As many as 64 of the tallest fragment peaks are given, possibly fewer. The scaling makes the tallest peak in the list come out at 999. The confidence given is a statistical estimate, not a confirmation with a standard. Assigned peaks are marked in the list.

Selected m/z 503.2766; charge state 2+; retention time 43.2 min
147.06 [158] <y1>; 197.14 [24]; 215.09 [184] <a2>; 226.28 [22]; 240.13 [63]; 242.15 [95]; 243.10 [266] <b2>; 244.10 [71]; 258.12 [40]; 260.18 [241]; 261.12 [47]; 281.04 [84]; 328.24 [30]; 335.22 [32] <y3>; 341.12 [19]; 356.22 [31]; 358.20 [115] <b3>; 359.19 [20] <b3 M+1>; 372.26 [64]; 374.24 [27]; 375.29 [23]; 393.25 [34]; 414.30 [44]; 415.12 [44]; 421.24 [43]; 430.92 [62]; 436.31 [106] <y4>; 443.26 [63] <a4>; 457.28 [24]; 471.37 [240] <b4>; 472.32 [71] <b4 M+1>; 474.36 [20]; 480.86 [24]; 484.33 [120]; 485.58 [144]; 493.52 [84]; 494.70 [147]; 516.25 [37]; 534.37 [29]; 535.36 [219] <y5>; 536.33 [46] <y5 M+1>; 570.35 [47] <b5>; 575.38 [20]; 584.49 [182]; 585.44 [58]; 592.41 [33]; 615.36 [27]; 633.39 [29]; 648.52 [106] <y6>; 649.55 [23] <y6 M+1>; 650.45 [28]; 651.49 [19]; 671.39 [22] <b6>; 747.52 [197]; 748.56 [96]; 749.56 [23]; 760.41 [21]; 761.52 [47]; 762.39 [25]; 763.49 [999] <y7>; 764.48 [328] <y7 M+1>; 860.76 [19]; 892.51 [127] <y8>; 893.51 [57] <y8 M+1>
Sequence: IEDIVTSTK
Certainty: firm
Mods: none
Formula: C43H76N10O17
Calculated monoisotopic mass: 1004.5390 Da
Mass error: -0.3 ppm
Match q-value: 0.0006
Measured neutral mass: 1004.539 Da

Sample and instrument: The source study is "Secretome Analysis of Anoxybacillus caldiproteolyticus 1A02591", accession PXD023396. The sample under study is from Thermaerobacillus caldiproteolyticus. Recorded for this sample: strain: 1A02591; material: culture supernatant (secretome); medium: casein medium (0.3% casein, 0.2% yeast extract, artificial seawater, pH 7.5); time: 12 h growth at 55°C; extract: TCA/acetone precipitated proteins, trypsin digest; genome: JAEILW000000000. The enzyme used for digestion was trypsin. MS2 spectra: CID, acquired on LTQ Orbitrap Elite. Low-resolution MS/MS; allow 0.5 m/z on fragment masses.